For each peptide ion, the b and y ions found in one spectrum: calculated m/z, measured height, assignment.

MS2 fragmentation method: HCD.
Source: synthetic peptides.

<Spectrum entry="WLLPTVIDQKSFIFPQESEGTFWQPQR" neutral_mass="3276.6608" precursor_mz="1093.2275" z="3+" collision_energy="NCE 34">
<peakList>
  <peak mz="175.119" intensity="10" assignment="y1"/>
  <peak mz="300.171" intensity="100" assignment="b2"/>
  <peak mz="303.178" intensity="3" assignment="y2"/>
  <peak mz="400.230" intensity="50" assignment="y3"/>
  <peak mz="413.255" intensity="13" assignment="b3"/>
  <peak mz="528.289" intensity="15" assignment="y4"/>
  <peak mz="611.355" intensity="1" assignment="b5"/>
  <peak mz="710.424" intensity="3" assignment="b6"/>
  <peak mz="714.368" intensity="13" assignment="y5"/>
  <peak mz="795.371" intensity="7" assignment="y13++"/>
  <peak mz="861.437" intensity="9" assignment="y6"/>
  <peak mz="868.905" intensity="2" assignment="y14++"/>
  <peak mz="962.484" intensity="5" assignment="y7"/>
  <peak mz="1019.506" intensity="20" assignment="y8"/>
  <peak mz="1148.548" intensity="6" assignment="y9"/>
  <peak mz="1235.580" intensity="15" assignment="y10"/>
  <peak mz="1364.623" intensity="10" assignment="y11"/>
  <peak mz="1433.214" intensity="2" assignment="y24++"/>
  <peak mz="1492.682" intensity="4" assignment="y12"/>
  <peak mz="1589.734" intensity="31" assignment="y13"/>
  <peak mz="1736.803" intensity="9" assignment="y14"/>
  <peak mz="1849.887" intensity="2" assignment="y15"/>
</peakList>
</Spectrum>

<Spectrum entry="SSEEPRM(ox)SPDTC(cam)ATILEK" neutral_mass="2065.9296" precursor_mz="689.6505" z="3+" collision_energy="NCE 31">
<peakList>
  <peak mz="147.113" intensity="20" assignment="y1"/>
  <peak mz="175.071" intensity="36" assignment="b2"/>
  <peak mz="276.155" intensity="20" assignment="y2"/>
  <peak mz="304.114" intensity="16" assignment="b3"/>
  <peak mz="389.239" intensity="32" assignment="y3"/>
  <peak mz="417.177" intensity="2" assignment="b7++"/>
  <peak mz="417.723" intensity="6" assignment="y7++"/>
  <peak mz="433.157" intensity="12" assignment="b4"/>
  <peak mz="460.693" intensity="1" assignment="b8++"/>
  <peak mz="468.247" intensity="5" assignment="y8++"/>
  <peak mz="502.324" intensity="13" assignment="y4"/>
  <peak mz="566.732" intensity="2" assignment="b10++"/>
  <peak mz="574.287" intensity="14" assignment="y10++"/>
  <peak mz="603.371" intensity="23" assignment="y5"/>
  <peak mz="617.256" intensity="6" assignment="b11++"/>
  <peak mz="674.408" intensity="36" assignment="y6"/>
  <peak mz="686.310" intensity="2" assignment="b6"/>
  <peak mz="732.790" intensity="1" assignment="b13++"/>
  <peak mz="769.371" intensity="4" assignment="y13++"/>
  <peak mz="817.897" intensity="100" assignment="y14++"/>
  <peak mz="833.346" intensity="6" assignment="b7"/>
  <peak mz="834.439" intensity="28" assignment="y7"/>
  <peak mz="882.419" intensity="29" assignment="y15++"/>
  <peak mz="920.378" intensity="15" assignment="b8"/>
  <peak mz="935.487" intensity="27" assignment="y8"/>
  <peak mz="946.940" intensity="42" assignment="y16++"/>
  <peak mz="990.456" intensity="8" assignment="y17++"/>
  <peak mz="1050.514" intensity="11" assignment="y9"/>
  <peak mz="1132.458" intensity="7" assignment="b10"/>
  <peak mz="1147.566" intensity="7" assignment="y10"/>
  <peak mz="1233.505" intensity="2" assignment="b11"/>
  <peak mz="1234.598" intensity="2" assignment="y11"/>
</peakList>
</Spectrum>

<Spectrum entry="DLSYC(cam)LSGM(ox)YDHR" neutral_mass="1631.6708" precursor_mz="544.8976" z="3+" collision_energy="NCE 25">
<peakList>
  <peak mz="175.119" intensity="10" assignment="y1"/>
  <peak mz="229.118" intensity="27" assignment="b2"/>
  <peak mz="312.178" intensity="10" assignment="y2"/>
  <peak mz="316.150" intensity="9" assignment="b3"/>
  <peak mz="441.182" intensity="6" assignment="y7++"/>
  <peak mz="497.724" intensity="10" assignment="y8++"/>
  <peak mz="577.740" intensity="44" assignment="y9++"/>
  <peak mz="659.271" intensity="28" assignment="y10++"/>
  <peak mz="702.787" intensity="100" assignment="y11++"/>
  <peak mz="794.325" intensity="8" assignment="y6"/>
  <peak mz="881.357" intensity="14" assignment="y7"/>
  <peak mz="994.441" intensity="5" assignment="y8"/>
</peakList>
</Spectrum>

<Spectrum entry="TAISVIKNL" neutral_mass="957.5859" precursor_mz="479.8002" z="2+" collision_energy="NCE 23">
<peakList>
  <peak mz="132.102" intensity="21" assignment="y1"/>
  <peak mz="173.092" intensity="59" assignment="b2"/>
  <peak mz="246.145" intensity="8" assignment="y2"/>
  <peak mz="286.176" intensity="24" assignment="b3"/>
  <peak mz="293.700" intensity="1" assignment="y5++"/>
  <peak mz="337.216" intensity="1" assignment="y6++"/>
  <peak mz="373.208" intensity="8" assignment="b4"/>
  <peak mz="374.240" intensity="15" assignment="y3"/>
  <peak mz="393.758" intensity="36" assignment="y7++"/>
  <peak mz="414.253" intensity="2" assignment="b8++"/>
  <peak mz="429.276" intensity="2" assignment="y8++"/>
  <peak mz="472.277" intensity="7" assignment="b5"/>
  <peak mz="487.324" intensity="31" assignment="y4"/>
  <peak mz="585.361" intensity="5" assignment="b6"/>
  <peak mz="586.392" intensity="24" assignment="y5"/>
  <peak mz="673.424" intensity="100" assignment="y6"/>
  <peak mz="713.456" intensity="3" assignment="b7"/>
  <peak mz="786.508" intensity="49" assignment="y7"/>
  <peak mz="857.545" intensity="3" assignment="y8"/>
</peakList>
</Spectrum>

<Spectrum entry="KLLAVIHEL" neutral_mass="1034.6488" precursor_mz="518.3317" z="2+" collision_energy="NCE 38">
<peakList>
  <peak mz="132.102" intensity="6" assignment="y1"/>
  <peak mz="242.186" intensity="11" assignment="b2"/>
  <peak mz="261.145" intensity="3" assignment="y2"/>
  <peak mz="355.270" intensity="7" assignment="b3"/>
  <peak mz="388.263" intensity="8" assignment="b7++"/>
  <peak mz="398.203" intensity="100" assignment="y3"/>
  <peak mz="426.307" intensity="5" assignment="b4"/>
  <peak mz="452.784" intensity="2" assignment="b8++"/>
  <peak mz="511.287" intensity="15" assignment="y4"/>
  <peak mz="525.376" intensity="13" assignment="b5"/>
  <peak mz="610.356" intensity="5" assignment="y5"/>
  <peak mz="638.460" intensity="17" assignment="b6"/>
  <peak mz="681.393" intensity="12" assignment="y6"/>
  <peak mz="775.519" intensity="3" assignment="b7"/>
  <peak mz="794.477" intensity="11" assignment="y7"/>
  <peak mz="907.561" intensity="4" assignment="y8"/>
</peakList>
</Spectrum>

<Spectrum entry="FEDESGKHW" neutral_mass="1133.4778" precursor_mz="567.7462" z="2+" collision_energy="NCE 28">
<peakList>
  <peak mz="205.097" intensity="13" assignment="y1"/>
  <peak mz="277.118" intensity="50" assignment="b2"/>
  <peak mz="342.156" intensity="23" assignment="y2"/>
  <peak mz="372.177" intensity="2" assignment="y6++"/>
  <peak mz="392.145" intensity="21" assignment="b3"/>
  <peak mz="429.691" intensity="23" assignment="y7++"/>
  <peak mz="465.701" intensity="6" assignment="b8++"/>
  <peak mz="470.251" intensity="2" assignment="y3"/>
  <peak mz="494.212" intensity="24" assignment="y8++"/>
  <peak mz="521.188" intensity="5" assignment="b4"/>
  <peak mz="527.273" intensity="11" assignment="y4"/>
  <peak mz="608.220" intensity="2" assignment="b5"/>
  <peak mz="614.305" intensity="27" assignment="y5"/>
  <peak mz="743.347" intensity="17" assignment="y6"/>
  <peak mz="793.336" intensity="4" assignment="b7"/>
  <peak mz="858.374" intensity="100" assignment="y7"/>
  <peak mz="930.395" intensity="5" assignment="b8"/>
  <peak mz="987.417" intensity="19" assignment="y8"/>
</peakList>
</Spectrum>

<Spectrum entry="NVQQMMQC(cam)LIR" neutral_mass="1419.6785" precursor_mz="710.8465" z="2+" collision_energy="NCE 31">
<peakList>
  <peak mz="175.119" intensity="42" assignment="y1"/>
  <peak mz="214.119" intensity="31" assignment="b2"/>
  <peak mz="288.203" intensity="16" assignment="y2"/>
  <peak mz="342.177" intensity="22" assignment="b3"/>
  <peak mz="401.287" intensity="6" assignment="y3"/>
  <peak mz="470.236" intensity="14" assignment="b4"/>
  <peak mz="561.318" intensity="32" assignment="y4"/>
  <peak mz="689.376" intensity="40" assignment="y5"/>
  <peak mz="820.417" intensity="83" assignment="y6"/>
  <peak mz="951.457" intensity="93" assignment="y7"/>
  <peak mz="1079.516" intensity="100" assignment="y8"/>
  <peak mz="1207.574" intensity="79" assignment="y9"/>
</peakList>
</Spectrum>